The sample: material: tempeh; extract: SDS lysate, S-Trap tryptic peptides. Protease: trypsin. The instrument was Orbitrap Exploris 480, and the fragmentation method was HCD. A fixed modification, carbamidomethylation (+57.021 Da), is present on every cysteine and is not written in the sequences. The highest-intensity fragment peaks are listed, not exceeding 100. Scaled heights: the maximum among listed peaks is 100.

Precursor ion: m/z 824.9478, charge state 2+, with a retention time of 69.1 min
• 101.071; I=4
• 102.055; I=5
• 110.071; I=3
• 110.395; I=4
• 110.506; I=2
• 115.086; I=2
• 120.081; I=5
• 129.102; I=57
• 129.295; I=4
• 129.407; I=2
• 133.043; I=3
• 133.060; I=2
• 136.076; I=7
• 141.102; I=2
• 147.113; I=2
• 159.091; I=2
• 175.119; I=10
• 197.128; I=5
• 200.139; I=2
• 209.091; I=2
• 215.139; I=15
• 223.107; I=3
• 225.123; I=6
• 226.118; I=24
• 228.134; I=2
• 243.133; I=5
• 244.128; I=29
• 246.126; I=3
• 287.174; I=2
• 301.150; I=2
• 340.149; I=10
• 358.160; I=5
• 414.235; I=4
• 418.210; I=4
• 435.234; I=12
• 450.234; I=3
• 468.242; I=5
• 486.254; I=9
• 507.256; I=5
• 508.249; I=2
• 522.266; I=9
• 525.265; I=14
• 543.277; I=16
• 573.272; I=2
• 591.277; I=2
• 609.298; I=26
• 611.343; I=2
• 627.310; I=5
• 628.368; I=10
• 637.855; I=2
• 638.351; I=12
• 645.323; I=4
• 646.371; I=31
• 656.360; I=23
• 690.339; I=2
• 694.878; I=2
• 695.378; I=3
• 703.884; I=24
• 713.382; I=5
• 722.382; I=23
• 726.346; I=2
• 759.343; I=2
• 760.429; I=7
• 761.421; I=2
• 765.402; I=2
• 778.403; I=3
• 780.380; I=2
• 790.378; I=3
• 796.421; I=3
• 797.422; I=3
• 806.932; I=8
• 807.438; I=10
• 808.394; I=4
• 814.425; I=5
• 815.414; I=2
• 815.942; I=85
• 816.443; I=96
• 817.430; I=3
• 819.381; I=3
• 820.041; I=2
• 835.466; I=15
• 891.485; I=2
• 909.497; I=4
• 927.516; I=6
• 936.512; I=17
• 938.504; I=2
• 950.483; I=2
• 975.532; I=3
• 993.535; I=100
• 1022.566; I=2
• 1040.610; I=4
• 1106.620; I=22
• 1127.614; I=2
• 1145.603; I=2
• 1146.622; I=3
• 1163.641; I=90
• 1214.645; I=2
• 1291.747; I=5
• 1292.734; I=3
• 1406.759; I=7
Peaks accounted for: 175.119 y1 | 435.234 y3 | 522.266 y4 | 609.298 y5 | 722.382 y6 | 835.466 y7 | 936.512 y8 | 993.535 y9 | 1106.620 y10 | 1163.641 y11 | 646.371 y12²⁺ | 1406.759 y13 | 703.884 y13²⁺ | 760.429 y14²⁺ | 243.133 b2 | 358.160 b3 | 486.254 b4 | 543.277 b5 | 656.360 b6 | 713.382 b7 | 814.425 b8 | 927.516 b9 | 418.210 y3-NH3 | 975.532 y9-H2O | 1146.622 y11-NH3 | 637.855 y12-NH3²⁺ | 694.878 y13-H2O²⁺ | 225.123 b2-H2O | 340.149 b3-H2O | 468.242 b4-H2O | 525.265 b5-H2O | 638.351 b6-H2O | 796.421 b8-H2O | 909.497 b9-H2O | 102.055 a1 | 215.139 a2 | 628.368 a6 | 815.942 precursor-H2O²⁺ | 228.134 internal-GIG | 244.128 internal-DK | 301.150 internal-DKG | 414.235 internal-LDKG | 136.076 Y immonium | 695.378 y13-H2O²⁺ M+1 | 797.422 b8-H2O M+1 | 816.443 precursor-H2O²⁺ M+1
Assignment: ELDKGIGTIISSPYR - 99%
Formula: C73H121N19O24
Mass error: -1.3 ppm
Matched intensity: 77%
Cleavages seen: 13 of 14
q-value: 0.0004
Neutral mass: 1647.881 Da
Order taken from the database: P13-Y14